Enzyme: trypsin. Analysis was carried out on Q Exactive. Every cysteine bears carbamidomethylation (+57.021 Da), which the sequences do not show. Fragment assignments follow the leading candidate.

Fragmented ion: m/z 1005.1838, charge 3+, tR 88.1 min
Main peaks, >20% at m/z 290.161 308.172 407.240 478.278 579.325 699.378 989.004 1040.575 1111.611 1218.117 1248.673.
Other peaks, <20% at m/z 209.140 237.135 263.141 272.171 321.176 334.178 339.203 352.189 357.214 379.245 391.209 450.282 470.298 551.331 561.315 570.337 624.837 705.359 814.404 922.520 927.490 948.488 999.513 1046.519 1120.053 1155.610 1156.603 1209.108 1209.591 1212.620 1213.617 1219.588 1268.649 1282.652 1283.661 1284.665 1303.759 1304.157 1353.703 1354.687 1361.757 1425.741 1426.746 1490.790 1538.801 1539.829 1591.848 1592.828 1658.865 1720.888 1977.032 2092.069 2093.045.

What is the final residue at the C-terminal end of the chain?
Arginine, symbol R.

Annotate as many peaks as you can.
272.171 is y2, 570.337 is y5, 699.378 is y6, 814.404 is y7, 927.490 is y8, 1040.575 is y9, 1111.611 is y10, 1248.673 is y11, 624.837 is y11^2, 1361.757 is y12, 1490.790 is y13, 1591.848 is y14, 1720.888 is y15, 989.004 is y18^2, 1046.519 is y19^2, 1120.053 is y20^2, 1218.117 is y22^2, 1268.649 is y23^2, 1304.157 is y24^2, 1353.703 is y25^2, 948.488 is y26^3, 308.172 is b3, 407.240 is b4, 478.278 is b5, 579.325 is b6, 922.520 is b9, 1209.108 is y22-H2O^2, 1209.591 is y22-NH3^2, 561.315 is b6-H2O, 1213.617 is b23-H2O^2, 379.245 is a4, 450.282 is a5, 551.331 is a6, 999.513 is p-NH3^3, 209.140 is int. HV-CO, 237.135 is int. HV, 339.203 is int. QLP

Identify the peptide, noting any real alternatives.
GIHVATPVFDGAQETEIHALLDEGQLPR
Confidence: confident
Probable co-eluting peptide: GLSVIIAAAGGAAHLPGMVSSK, charge 2, m/z 1004.06; its peaks: 321.176 is y3, 357.214 is b4, 470.298 is b5, 705.359 is y7, 1282.652 is y14